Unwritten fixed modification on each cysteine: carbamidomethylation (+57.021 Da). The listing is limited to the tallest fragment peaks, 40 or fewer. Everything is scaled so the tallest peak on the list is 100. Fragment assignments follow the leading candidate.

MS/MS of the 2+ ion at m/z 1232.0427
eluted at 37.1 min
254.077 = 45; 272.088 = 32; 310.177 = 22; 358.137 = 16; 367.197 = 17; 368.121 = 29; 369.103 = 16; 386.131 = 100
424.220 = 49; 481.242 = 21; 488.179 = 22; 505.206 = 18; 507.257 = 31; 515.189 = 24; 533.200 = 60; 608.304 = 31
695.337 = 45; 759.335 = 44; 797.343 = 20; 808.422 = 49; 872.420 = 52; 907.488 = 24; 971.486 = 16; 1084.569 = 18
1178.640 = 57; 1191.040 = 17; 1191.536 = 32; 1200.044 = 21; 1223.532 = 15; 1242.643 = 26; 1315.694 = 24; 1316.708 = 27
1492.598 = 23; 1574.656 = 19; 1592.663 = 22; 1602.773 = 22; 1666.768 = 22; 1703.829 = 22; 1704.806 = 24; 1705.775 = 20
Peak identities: 254.077 b2-H2O, 272.088 b2, 310.177 y2, 358.137 a3, 367.197 y3, 368.121 b3-H2O, 369.103 b3-NH3, 386.131 b3, 424.220 y4, 505.206 a4, 507.257 y5-CH4SO, 515.189 b4-H2O, 533.200 b4, 608.304 y6-CH4SO, 695.337 y7-CH4SO, 759.335 y7, 808.422 y8-CH4SO, 872.420 y8, 907.488 y9-CH4SO, 971.486 y9, 1084.569 y10, 1178.640 y12-CH4SO, 1200.044 parent-CH4SO++, 1223.532 parent-NH3++, 1242.643 y12, 1315.694 y13-CH4SO, 1316.708 y13-CH4SO 13C, 1492.598 b13, 1602.773 y16-CH4SO, 1666.768 y16, 1703.829 y17-CH4SO
Candidates: {"(ac)-NDNFYTGDDHGTLVLSTM(ox)GGYK": "favoured"}

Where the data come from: Source species: Flavobacterium johnsoniae UW101. Experimental condition: strain: UW101; extract: SDS-PAGE gel bands, trypsin digest. Protein cleavage by trypsin. The mass spectrometer used for acquisition was Orbitrap Fusion Lumos.